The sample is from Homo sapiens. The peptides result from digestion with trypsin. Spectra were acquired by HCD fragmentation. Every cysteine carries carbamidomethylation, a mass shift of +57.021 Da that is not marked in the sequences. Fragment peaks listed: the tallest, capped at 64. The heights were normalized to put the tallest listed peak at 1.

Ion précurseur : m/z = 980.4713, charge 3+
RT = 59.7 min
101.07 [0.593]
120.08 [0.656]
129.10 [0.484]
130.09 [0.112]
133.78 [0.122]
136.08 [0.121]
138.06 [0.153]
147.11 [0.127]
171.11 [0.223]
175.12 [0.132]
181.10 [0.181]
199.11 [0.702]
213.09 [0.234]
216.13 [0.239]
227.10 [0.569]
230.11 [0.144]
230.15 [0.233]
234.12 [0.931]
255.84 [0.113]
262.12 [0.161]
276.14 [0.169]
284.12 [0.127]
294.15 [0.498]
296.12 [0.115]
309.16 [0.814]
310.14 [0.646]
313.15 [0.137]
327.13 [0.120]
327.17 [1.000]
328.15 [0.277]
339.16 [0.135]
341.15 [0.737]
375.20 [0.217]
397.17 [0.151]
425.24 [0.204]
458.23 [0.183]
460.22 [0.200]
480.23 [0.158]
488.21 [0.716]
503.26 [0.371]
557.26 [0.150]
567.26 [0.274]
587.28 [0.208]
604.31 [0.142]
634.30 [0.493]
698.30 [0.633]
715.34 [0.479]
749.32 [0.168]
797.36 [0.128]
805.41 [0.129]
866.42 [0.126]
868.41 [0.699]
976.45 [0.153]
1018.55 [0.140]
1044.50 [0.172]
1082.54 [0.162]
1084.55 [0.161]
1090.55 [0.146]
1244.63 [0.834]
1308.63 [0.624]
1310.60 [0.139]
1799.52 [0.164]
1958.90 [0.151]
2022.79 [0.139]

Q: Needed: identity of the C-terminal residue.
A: K (lysine).

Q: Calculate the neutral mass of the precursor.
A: 2938.392 Da, i.e. (m/z − 1.00728) × 3.

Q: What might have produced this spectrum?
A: NFPDQFVQITDPTQPETIAVMSWM[Oxidation]K
Confidence: firm, 99%

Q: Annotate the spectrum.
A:
mz,ion
101.07,imm. Q
120.08,imm. F
129.10,y1-18
130.09,y1-17
147.11,y1
230.15,y2-64
234.12,a2
262.12,b2
276.14,y2-18
294.15,y2
309.16,internal-PTQ-18
310.14,internal-PET-18
327.17,internal-PTQ
328.15,internal-PET
341.15,internal-PDQ
375.20,internal-QFV
480.23,y3
488.21,internal-FPDQ
503.26,y4-64
567.26,y4
587.28,internal-PDQFV
634.30,y5-64
698.30,y5
715.34,internal-PDQFVQ
749.32,b6
797.36,y6
866.42,y15-18(2+)
868.41,y7
976.45,b8
1018.55,y9-64
1082.54,y9
1244.63,y11-64
1308.63,y11
1958.90,b17

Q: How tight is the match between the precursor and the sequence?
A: Expected m/z 980.4700; deviation +1.3 ppm.

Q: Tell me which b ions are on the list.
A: b2, b6, b8 and b17.